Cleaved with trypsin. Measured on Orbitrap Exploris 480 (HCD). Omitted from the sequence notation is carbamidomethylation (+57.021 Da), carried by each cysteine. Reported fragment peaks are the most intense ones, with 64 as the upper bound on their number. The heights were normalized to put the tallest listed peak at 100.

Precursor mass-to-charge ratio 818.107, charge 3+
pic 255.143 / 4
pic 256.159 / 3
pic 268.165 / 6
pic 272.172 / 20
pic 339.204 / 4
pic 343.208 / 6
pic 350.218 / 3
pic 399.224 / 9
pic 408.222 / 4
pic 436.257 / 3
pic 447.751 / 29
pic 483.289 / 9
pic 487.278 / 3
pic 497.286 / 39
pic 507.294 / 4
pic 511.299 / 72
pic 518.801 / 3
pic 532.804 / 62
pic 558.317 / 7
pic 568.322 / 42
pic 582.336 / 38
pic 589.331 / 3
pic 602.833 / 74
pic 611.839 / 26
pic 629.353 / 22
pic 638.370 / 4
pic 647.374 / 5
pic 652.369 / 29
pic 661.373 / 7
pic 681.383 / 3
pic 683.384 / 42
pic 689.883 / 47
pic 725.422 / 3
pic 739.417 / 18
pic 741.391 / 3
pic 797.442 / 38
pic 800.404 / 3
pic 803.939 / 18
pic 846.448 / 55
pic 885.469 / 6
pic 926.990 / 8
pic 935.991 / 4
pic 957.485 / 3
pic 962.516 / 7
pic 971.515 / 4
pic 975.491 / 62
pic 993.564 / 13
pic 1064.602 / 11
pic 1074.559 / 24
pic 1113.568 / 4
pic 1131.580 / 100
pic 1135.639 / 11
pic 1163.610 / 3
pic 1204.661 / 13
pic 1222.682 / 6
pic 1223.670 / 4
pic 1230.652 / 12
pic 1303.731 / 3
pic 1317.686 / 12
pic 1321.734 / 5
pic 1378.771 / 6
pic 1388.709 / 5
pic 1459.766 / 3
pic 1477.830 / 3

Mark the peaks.
y2 +PR 272.172 | y3 +A 343.208 | y5 +PA 511.299 | y6 +A 582.336 | y7 +T 683.384 | y8 +Y 846.448 | y9 +E 975.491 | y10 +V 1074.559 | y11 +G 1131.580 | y12 +V 1230.652 | y13 +S 1317.686 | y14 +A 1388.709 | y15 +A 1459.766 | b3 +IVH 350.218 | b4 +H 487.278 | b5 +A 558.317 | b6 +A 629.353 | b8 +PA 797.442 | b8 2+ 399.224 | b9 2+ +P 447.751 | b10 +V 993.564 | b10 2+ 497.286 | b11 +A 1064.602 | b11 2+ 532.804 | b12 +A 1135.639 | b12 2+ 568.322 | b13 2+ +S 611.839 | b14 +V 1321.734 | b14 2+ 661.373 | b15 +G 1378.771 | b15 2+ 689.883 | b16 +V 1477.830 | b16 2+ 739.417 | b17 2+ +E 803.939 | b18 2+ +Y 885.469 | b19 2+ +T 935.991 | b20 2+ +A 971.515 | y2-NH3 255.143 | y9-H2O 957.485 | y11-H2O 1113.568 | b13-H2O 1204.661 | b13-H2O 2+ 602.833 | b14-H2O 1303.731 | b14-H2O 2+ 652.369 | b19-H2O 2+ 926.990 | b20-H2O 2+ 962.516 | internal-APV 268.165 | internal-APVA 339.204 | internal-PAPVA 436.257 | internal-PAPVAA 507.294

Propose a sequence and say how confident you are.
- IVHHAAPAPVAASVGVEYTAPAAPR (prob. 0.99)

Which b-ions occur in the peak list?
b3, b4, b5, b6, b8, b9, b10, b11, b12, b13, b14, b15, b16, b17, b18, b19 and b20.